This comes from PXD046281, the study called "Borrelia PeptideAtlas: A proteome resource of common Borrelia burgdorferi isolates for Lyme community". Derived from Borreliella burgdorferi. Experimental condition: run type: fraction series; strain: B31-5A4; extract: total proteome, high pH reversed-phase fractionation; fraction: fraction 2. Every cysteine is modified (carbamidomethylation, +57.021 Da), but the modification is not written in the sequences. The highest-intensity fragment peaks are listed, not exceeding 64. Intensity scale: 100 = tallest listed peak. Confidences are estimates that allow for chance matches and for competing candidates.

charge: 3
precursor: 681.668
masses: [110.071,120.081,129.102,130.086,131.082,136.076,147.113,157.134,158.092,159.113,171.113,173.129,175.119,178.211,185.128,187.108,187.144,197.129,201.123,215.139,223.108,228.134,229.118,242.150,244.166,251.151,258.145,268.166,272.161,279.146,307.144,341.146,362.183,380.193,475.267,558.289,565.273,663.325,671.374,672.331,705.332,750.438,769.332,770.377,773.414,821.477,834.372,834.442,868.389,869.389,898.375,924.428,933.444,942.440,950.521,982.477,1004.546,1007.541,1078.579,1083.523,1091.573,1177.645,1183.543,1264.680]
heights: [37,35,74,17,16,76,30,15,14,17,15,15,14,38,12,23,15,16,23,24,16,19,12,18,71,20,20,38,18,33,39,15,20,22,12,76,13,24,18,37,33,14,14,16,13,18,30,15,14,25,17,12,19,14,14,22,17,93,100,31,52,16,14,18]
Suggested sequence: unknown
Measured neutral mass: 2041.982 Da